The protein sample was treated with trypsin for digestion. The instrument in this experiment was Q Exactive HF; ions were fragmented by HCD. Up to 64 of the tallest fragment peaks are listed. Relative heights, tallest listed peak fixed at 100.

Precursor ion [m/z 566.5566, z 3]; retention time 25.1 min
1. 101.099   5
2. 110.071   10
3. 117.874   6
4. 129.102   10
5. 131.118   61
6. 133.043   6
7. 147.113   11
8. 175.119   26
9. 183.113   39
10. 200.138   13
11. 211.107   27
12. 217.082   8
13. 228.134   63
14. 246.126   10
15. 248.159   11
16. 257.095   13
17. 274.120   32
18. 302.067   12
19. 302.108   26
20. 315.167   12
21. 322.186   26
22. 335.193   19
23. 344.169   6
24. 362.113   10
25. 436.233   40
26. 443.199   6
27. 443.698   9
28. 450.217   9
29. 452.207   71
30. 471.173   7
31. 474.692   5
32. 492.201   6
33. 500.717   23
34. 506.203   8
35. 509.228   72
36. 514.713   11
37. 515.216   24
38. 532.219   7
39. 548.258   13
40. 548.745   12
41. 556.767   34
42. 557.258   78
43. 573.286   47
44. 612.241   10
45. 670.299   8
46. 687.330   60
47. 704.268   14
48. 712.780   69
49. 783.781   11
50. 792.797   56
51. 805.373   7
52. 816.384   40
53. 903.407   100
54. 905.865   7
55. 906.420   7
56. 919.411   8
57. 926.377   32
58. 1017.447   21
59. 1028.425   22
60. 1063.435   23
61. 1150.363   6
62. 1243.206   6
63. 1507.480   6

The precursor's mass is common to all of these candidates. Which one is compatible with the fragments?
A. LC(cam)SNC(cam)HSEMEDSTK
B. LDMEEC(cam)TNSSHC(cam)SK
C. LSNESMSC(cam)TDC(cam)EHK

A, LC(cam)SNC(cam)HSEMEDSTK. Matched b and y ions per candidate: 11 for A, 2 for B and 3 for C.

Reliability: secure
Peaks accounted for: 110.071 imm. H; 129.102 y_1-H2O; 133.043 imm. C(cam); 147.113 y_1; 246.126 a_2; 248.159 y_2; 274.120 b_2; 335.193 y_3; 362.113 internal C(cam)SN; 450.217 y_4; 532.219 y_9++; 612.241 y_10++; 704.268 y_12-NH3++; 712.780 y_12++; 783.781 y_13-H2O++; 792.797 y_13++; 926.377 y_8; 1063.435 y_9
Further peaks fit a co-eluting peptide: LNSENHNFR [z=2] - 175.119 y_1; 228.134 b_2; 315.167 b_3; 322.186 y_2; 436.233 y_3; 573.286 y_4; 687.330 y_5; 903.407 y_7; 1017.447 y_8